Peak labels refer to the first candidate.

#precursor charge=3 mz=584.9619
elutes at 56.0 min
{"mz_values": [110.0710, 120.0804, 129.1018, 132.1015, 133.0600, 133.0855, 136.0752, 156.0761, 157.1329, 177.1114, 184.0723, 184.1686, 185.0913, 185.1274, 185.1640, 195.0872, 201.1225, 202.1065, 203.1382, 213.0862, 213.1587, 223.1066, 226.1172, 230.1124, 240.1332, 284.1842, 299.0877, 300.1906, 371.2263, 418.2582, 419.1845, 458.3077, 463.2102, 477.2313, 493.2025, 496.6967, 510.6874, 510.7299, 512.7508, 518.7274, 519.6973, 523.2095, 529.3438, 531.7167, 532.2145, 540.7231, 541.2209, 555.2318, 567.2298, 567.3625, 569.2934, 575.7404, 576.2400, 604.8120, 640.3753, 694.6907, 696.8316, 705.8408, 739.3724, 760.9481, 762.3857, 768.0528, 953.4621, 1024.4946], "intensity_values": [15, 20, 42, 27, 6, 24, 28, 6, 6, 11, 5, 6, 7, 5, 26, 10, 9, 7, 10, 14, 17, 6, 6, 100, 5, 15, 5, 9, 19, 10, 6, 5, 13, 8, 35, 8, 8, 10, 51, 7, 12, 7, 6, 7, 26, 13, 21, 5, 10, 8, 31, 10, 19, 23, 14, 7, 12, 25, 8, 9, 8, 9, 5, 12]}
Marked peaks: 133.0600 [y1 +N], 230.1124 [y2 +P], 195.0872 [b2 +GH], 953.4621 [b8], 477.2313 [b8²⁺], 1024.4946 [b9 +A], 512.7508 [b9²⁺], 569.2934 [b10²⁺ +L], 604.8120 [b11²⁺ +A], 705.8408 [b13²⁺ +SD], 762.3857 [b14²⁺ +L], 213.0862 [y2-NH3], 696.8316 [b13-H2O²⁺], 110.0710 [imm. H]
Proposed peptide: GHM[Oxidation]IRNVEALASDLPN
Est. probability: 0.99
Other contenders: none found
Mods: oxidation on M3
Calculated mass: 1751.8625 Da
Intensity explained: 34%
Bonds covered: 8 of 15
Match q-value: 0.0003
Protein: Stabilin-1 (STAB1, Q9NY15)
Position in protein: 1797-1812
Species: Homo sapiens
Neutral mass: 1751.864 Da

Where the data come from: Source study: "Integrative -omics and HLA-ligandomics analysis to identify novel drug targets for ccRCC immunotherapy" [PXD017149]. The analysed material came from Homo sapiens. The sample: material: tumor tissue; clinical group: clear cell renal cell carcinoma; extract: HLA class II peptides (Tü39 and L243 immunoprecipitation). These are peptides measured without any protease digest. Instrument: LTQ Orbitrap (fragmentation by HCD).